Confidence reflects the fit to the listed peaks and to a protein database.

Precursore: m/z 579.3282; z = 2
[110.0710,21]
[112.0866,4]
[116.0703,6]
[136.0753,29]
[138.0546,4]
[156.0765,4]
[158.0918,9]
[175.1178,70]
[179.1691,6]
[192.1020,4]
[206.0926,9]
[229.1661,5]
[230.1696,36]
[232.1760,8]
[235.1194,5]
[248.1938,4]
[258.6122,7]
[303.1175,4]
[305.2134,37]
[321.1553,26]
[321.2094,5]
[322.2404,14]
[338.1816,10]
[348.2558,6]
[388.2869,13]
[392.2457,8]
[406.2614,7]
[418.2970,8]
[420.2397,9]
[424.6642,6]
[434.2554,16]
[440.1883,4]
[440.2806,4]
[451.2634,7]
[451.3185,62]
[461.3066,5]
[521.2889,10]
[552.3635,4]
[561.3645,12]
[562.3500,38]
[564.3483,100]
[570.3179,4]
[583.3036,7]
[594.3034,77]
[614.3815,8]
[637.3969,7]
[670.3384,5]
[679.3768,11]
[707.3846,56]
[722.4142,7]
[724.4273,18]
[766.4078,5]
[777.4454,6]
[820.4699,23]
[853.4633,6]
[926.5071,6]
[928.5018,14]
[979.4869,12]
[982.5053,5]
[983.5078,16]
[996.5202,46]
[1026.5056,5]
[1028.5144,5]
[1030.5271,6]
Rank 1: (tmtpro)-SSDILYR, 0.99
Calculated monoisotopic mass: 1156.6413 Da
Precursor error: +0.5 ppm
Matched intensity: 47%
Bond coverage: 6 of 6
Protein: Acyl-coenzyme A synthetase ACSM2, mitochondrial (Acsm2, Q8K0L3)
Residues: 142-148
Taxon: Mus musculus
Precursor neutral mass: 1156.642 Da
Order not shown by the fragments: none
Identified fragments:
[110.0710,21] "?"
[112.0866,4] "imm R-NH3"
[116.0703,6] "?"
[136.0753,29] "imm Y"
[138.0546,4] "?"
[156.0765,4] "?"
[158.0918,9] "y_1-NH3"
[175.1178,70] "y_1"
[179.1691,6] "?"
[192.1020,4] "?"
[206.0926,9] "?"
[229.1661,5] "?"
[230.1696,36] "?"
[232.1760,8] "?"
[235.1194,5] "?"
[248.1938,4] "?"
[258.6122,7] "?"
[303.1175,4] "?"
[305.2134,37] "tag ion"
[321.1553,26] "y_2-NH3"
[321.2094,5] "?"
[322.2404,14] "?"
[338.1816,10] "y_2"
[348.2558,6] "?"
[388.2869,13] "?"
[392.2457,8] "b_1"
[406.2614,7] "?"
[418.2970,8] "?"
[420.2397,9] "?"
[424.6642,6] "?"
[434.2554,16] "?"
[440.1883,4] "?"
[440.2806,4] "?"
[451.2634,7] "y_3"
[451.3185,62] "?"
[461.3066,5] "?"
[521.2889,10] "?"
[552.3635,4] "?"
[561.3645,12] "?"
[562.3500,38] "?"
[564.3483,100] "y_4"
[570.3179,4] "prec-H2O^2"
[583.3036,7] "?"
[594.3034,77] "b_3"
[614.3815,8] "?"
[637.3969,7] "?"
[670.3384,5] "?"
[679.3768,11] "y_5"
[707.3846,56] "b_4"
[722.4142,7] "?"
[724.4273,18] "?"
[766.4078,5] "y_6"
[777.4454,6] "?"
[820.4699,23] "b_5"
[853.4633,6] "?"
[926.5071,6] "?"
[928.5018,14] "?"
[979.4869,12] "?"
[982.5053,5] "?"
[983.5078,16] "?"
[996.5202,46] "?"
[1026.5056,5] "?"
[1028.5144,5] "?"
[1030.5271,6] "?"

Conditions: Organism of origin: Mus musculus. Conditions of this sample: strain: C57BL/6J; genotype: wild type; mixed in run: ages 6, 15, 24 and 30 months. Proteins were proteolysed with trypsin. Instrument | Orbitrap Fusion Lumos.